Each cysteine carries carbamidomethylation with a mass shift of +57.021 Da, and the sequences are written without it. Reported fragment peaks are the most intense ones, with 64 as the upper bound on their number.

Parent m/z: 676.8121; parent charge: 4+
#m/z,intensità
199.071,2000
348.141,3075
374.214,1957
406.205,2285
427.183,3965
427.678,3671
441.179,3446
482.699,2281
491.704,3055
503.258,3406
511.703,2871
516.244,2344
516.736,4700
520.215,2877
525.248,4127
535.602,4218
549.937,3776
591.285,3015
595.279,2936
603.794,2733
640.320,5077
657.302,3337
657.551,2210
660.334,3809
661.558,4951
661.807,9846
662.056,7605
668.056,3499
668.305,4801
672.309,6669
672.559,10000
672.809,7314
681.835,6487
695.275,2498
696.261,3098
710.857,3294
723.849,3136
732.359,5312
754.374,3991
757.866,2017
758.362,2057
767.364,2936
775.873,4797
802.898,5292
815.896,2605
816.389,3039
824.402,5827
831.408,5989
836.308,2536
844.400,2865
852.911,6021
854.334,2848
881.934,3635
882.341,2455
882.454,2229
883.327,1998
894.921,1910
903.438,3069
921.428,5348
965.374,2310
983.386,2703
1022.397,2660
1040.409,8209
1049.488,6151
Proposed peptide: QSESSHGWTGPSTGVR(+0.98)QGSHHEQAR - fairly confident
Modified residues: citrullination on R16 | Theoretical neutral mass: 2703.2134 Da | Matched intensity: 57% | Bond coverage: 13 of 24 | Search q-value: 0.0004 | Precursor neutral mass: 2703.219 Da | Order taken from the database: Q1-S4, S5-W8, G14-V15, G18-H20, Q23-R25
Peak annotations: {"b_2-NH3": 199.071, "b_7-H2O(2+)": 348.141, "y_3": 374.214, "b_8-H2O(2+)": 441.179, "b_9-H2O(2+)": 491.704, "y_4": 503.258, "y_9-H2O(2+)": 516.244, "y_9-NH3(2+)": 516.736, "b_10-H2O(2+)": 520.215, "y_9(2+)": 525.248, "y_15(3+)": 549.937, "y_10(2+)": 603.794, "y_5": 640.320, "precursor-H2O(4+)": 672.309, "precursor-NH3(4+)": 672.559, "precursor-NH3(4+)+i": 672.809, "y_12(2+)": 681.835, "b_7-H2O": 695.275, "b_7-NH3": 696.261, "y_13-NH3(2+)": 723.849, "y_13(2+)": 732.359, "y_21(3+)": 758.362, "y_14-NH3(2+)": 767.364, "y_14(2+)": 775.873, "y_15-NH3(2+)": 815.896, "y_15(2+)": 824.402, "y_16-NH3(2+)": 844.400, "y_16(2+)": 852.911, "b_8-NH3": 882.341, "y_17-NH3(2+)": 894.921, "y_17(2+)": 903.438, "y_8": 921.428, "b_9-NH3": 983.386, "b_10-NH3": 1040.409, "y_9": 1049.488}

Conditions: The sample was taken from Homo sapiens. Experimental condition: material: reconstructed human epidermis. Protein cleavage by trypsin. Spectra from Q Exactive HF.